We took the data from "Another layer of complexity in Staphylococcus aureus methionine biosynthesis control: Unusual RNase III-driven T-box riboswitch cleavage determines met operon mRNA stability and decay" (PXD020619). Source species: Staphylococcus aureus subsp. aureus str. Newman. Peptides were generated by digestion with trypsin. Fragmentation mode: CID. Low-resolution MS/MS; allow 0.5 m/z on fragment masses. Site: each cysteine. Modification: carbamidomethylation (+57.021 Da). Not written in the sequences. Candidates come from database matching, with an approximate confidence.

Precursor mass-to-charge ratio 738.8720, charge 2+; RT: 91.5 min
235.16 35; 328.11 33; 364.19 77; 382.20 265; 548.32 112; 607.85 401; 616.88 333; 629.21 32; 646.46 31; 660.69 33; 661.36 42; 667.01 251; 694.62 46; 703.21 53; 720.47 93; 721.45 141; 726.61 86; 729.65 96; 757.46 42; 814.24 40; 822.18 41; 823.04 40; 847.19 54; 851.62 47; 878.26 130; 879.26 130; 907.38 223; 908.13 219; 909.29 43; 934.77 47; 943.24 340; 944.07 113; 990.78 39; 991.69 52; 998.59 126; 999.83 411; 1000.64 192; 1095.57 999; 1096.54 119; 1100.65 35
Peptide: MLHPFMPFVTEK
Confidence in the match: very high
Chemical formula: C70H105N15O16S2; Species: Staphylococcus aureus; Observed mass: 1475.729 Da; Residues whose order the peaks leave open: M1-L2, P7-V9, T10-K12
Peak annotations: b(3)-H2O (364.19) | b(3) (382.20) | y(9)++ (548.32) | y(10)-H2O++ (607.85) | y(10)++ (616.88) | y(6) (720.47) | b(6) (757.46) | y(7) (851.62) | y(8) (998.59) | y(9) (1095.57) | y(9) M+1 (1096.54) | b(9) (1100.65)